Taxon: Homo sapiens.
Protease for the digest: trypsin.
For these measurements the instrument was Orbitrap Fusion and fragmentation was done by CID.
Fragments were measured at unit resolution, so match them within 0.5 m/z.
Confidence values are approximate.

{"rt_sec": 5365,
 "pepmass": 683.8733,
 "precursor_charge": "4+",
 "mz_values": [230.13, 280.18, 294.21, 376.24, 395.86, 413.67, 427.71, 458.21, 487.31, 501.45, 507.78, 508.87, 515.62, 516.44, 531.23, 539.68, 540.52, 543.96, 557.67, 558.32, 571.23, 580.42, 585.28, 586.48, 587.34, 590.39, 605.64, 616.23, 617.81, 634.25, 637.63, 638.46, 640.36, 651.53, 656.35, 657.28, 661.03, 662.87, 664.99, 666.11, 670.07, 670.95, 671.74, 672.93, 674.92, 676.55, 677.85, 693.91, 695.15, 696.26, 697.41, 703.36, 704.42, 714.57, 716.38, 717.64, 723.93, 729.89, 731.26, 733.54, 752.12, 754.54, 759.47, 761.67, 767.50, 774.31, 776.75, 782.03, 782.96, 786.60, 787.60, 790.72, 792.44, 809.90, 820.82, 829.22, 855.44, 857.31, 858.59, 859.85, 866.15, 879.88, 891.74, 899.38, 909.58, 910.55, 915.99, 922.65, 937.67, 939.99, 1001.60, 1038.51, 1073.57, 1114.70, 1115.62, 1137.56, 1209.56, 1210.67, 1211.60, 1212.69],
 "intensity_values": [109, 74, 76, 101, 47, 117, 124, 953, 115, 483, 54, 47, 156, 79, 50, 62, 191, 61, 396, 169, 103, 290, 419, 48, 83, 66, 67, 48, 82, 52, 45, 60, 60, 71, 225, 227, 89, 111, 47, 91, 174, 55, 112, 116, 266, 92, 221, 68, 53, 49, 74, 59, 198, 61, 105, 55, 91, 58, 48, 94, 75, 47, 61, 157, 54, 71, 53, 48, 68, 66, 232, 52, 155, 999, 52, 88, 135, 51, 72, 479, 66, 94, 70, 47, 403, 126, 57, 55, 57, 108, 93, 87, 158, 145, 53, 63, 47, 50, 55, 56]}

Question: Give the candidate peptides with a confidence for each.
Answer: [+229.1629]-K[+229.1629]PGIFIPSC[+57.0215]DEDGYYRK[+229.1629] [0.99]

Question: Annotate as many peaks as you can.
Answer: y(1) 376.24, b(4)++ 427.71, y(5)++ 458.21, b(5)++ 501.45, y(11)+++ 540.52, b(6)++ 557.67, y(7)++ 580.42, b(1) 587.34, a(2) 656.35, y(16)+++ 716.38, b(9)++ 729.89, y(10)++ 761.67, b(10)++ 787.60, y(11)++ 809.90, y(4) 858.59, b(12)++ 909.58, y(13)++ 939.99, b(5) 1001.60, y(16)++ 1073.57, b(6) 1114.70, b(6) iso1 1115.62

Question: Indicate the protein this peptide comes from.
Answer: Testican-2 (SPOCK2, Q92563), residues 329 to 345.

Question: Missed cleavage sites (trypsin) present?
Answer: Total missed: 1 (after R16).